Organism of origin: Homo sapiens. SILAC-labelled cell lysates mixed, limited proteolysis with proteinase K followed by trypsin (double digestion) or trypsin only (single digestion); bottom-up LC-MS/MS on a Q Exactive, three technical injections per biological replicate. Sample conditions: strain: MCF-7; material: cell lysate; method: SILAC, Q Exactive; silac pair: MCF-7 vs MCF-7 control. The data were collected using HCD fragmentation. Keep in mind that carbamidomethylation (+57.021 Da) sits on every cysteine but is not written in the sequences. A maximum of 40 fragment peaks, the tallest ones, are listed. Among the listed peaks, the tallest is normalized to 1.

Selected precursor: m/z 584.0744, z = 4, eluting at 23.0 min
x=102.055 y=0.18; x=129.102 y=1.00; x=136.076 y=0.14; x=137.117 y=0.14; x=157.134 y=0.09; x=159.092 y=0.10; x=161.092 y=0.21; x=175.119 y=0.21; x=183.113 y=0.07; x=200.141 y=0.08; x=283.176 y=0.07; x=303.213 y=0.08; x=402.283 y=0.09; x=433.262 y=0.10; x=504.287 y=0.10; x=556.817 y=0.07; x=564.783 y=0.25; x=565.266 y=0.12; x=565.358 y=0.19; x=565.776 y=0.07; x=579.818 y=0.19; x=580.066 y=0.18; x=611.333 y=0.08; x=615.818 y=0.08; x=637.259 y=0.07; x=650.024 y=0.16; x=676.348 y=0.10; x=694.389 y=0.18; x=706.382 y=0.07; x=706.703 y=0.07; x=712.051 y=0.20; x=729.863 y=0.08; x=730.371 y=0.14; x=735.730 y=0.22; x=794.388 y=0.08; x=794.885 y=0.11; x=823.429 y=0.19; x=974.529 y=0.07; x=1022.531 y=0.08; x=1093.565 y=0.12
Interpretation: KAWGGKKENLKAAQEEYVKR
Assignment confidence: very strong
Modified residues: none; Chemical formula: C104H169N31O30; Share of listed intensity explained: 49%; Source protein: Fructose-bisphosphate aldolase A (ALDOA, P04075); Order not fixed by the main ion series: G4-L10, A13-Q14
Assigned peaks: 175.119: y1 | 303.213: y2 | 402.283: y3 | 283.176: y4++ | 694.389: y5 | 823.429: y6 | 1022.531: y8 | 1093.565: y9 | 611.333: y10++ | 974.529: y17++ | 650.024: y17+++ | 712.051: y18+++ | 735.730: y19+++ | 200.141: b2 | 556.817: b10++ | 504.287: b14+++ | 183.113: b2-NH3 | 579.818: p-NH3++++ | 102.055: imm. E | 136.076: imm. Y | 159.092: imm. W | 580.066: p-NH3++++ M+1